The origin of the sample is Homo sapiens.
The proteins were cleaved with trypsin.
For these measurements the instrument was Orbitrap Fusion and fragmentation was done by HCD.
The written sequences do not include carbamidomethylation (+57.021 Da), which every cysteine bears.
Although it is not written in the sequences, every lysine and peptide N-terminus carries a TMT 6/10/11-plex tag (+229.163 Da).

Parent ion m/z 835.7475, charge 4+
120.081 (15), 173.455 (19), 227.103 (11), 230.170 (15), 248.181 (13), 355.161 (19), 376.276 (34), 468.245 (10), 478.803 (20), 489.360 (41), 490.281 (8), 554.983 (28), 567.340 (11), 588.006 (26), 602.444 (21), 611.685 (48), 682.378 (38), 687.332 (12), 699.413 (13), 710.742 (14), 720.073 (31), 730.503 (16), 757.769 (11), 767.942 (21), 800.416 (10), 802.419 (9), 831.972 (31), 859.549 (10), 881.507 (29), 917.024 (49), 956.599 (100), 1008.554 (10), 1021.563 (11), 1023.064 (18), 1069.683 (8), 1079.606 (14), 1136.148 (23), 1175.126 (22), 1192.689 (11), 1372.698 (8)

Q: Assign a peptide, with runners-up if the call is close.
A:
* VGTKGPGDNLHQVAPDLLLPEQIIK [99%]

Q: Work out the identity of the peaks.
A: 227.103: internal-PE, 230.170: intact tag, 355.161: internal-PEQ, 376.276: y1, 468.245: internal-LPEQ, 478.803: y6(2+), 489.360: y2, 554.983: b12(3+), 588.006: b13(3+), 602.444: y3, 611.685: b14(3+), 682.378: b16(3+), 699.413: b10(2+), 720.073: b17(3+), 730.503: y4, 757.769: b18(3+), 767.942: b11(2+), 831.972: b12(2+), 859.549: y5, 881.507: b13(2+), 917.024: b14(2+), 956.599: y6, 1023.064: b16(2+), 1069.683: y7, 1079.606: b17(2+), 1136.148: b18(2+), 1192.689: b19(2+)